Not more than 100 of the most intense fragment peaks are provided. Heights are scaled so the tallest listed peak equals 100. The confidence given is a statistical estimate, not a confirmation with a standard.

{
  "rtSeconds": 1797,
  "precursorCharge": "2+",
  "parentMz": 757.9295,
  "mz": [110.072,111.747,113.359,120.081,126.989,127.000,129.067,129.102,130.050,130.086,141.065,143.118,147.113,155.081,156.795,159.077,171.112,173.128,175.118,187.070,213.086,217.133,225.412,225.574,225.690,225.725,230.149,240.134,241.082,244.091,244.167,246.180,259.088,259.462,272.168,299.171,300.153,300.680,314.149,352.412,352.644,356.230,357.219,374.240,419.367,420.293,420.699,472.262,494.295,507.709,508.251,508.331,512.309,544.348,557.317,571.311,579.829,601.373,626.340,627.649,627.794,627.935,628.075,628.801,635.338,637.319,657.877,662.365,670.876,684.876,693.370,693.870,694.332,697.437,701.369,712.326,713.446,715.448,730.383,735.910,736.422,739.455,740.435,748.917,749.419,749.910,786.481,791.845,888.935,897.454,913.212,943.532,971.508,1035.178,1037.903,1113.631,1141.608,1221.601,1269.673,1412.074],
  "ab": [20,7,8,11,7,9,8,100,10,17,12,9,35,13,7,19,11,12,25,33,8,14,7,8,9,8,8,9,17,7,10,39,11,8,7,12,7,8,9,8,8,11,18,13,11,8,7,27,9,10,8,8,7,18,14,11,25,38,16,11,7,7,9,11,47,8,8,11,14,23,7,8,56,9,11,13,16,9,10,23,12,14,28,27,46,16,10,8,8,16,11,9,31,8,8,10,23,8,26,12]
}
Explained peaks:
mz,ion
147.113,y1
246.180,y2
374.240,y3
544.348,y5
786.481,y7
579.829,y10++
657.877,y11++
357.219,b3
971.508,b8
1141.608,b10
571.311,b10++
1269.673,b11
635.338,b11++
684.876,b12++
129.102,y1-H2O
130.086,y1-NH3
356.230,y3-H2O
626.340,b11-H2O++
173.128,a2
748.917,parent-H2O++
749.419,parent-NH3++
299.171,int(GLQ)
300.153,int(LEG)
Putative peptide: TVRDKELEGLQVK
Estimated confidence: 0.99
Alternatives: none
Mods: none | Molecular formula: C65H115N19O22 | Precursor mass error: -1.3 ppm | Intensity explained: 38% | Backbone bonds with an ion: 7 of 12 | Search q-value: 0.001 | Source protein: Alpha-taxilin (TXLNA, P40222) | Protein positions: 451-463 | Precursor neutral mass: 1513.844 Da

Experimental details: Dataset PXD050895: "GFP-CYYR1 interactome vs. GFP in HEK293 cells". The sample originates from Homo sapiens. Sample details: strain: HEK293; material: cell lysate; extract: GFP-Trap affinity pull-down. Proteolysis: trypsin. Precursors were fragmented using HCD; instrument: Q Exactive HF-X.